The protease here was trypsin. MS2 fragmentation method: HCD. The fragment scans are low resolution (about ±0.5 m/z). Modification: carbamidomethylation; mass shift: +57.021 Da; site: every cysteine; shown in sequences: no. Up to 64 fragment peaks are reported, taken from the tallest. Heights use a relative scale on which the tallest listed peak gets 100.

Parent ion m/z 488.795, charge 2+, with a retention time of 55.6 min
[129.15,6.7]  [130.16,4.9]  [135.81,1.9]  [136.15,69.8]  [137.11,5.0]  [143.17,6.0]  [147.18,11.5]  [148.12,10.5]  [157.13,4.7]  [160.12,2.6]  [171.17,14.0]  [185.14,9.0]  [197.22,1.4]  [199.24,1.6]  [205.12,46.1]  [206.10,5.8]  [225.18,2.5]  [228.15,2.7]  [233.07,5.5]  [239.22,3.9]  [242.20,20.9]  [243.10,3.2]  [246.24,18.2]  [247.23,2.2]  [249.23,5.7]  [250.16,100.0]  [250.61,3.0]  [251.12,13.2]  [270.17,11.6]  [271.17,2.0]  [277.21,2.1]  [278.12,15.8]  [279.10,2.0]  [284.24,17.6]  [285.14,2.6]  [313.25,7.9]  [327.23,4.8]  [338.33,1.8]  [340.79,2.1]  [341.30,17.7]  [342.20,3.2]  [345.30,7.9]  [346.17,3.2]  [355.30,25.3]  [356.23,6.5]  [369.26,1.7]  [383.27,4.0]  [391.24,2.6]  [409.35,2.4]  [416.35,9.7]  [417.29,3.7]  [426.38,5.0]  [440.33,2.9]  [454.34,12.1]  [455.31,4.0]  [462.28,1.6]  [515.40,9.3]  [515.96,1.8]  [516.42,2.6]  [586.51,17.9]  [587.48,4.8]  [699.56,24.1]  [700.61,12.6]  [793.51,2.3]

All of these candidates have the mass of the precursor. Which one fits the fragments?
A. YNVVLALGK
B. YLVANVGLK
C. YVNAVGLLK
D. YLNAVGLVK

Option: D; peptide: YLNAVGLVK. Count of matched b and y ions: 4 for A, 4 for B, 1 for C and 9 for D.

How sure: secure
Labelled peaks:
| m/z | ion |
|---|---|
| 147.18 | y1 +K |
| 246.24 | y2 +V |
| 416.35 | y4 +GL |
| 515.40 | y5 +V |
| 586.51 | y6 +A |
| 277.21 | b2 +YL |
| 391.24 | b3 +N |
| 462.28 | b4 +A |
| 129.15 | y1-H2O |
| 228.15 | y2-H2O |
| 341.30 | y3-H2O |
| 249.23 | a2 |
| 417.29 | y4 iso1 |
| 587.48 | y6 iso1 |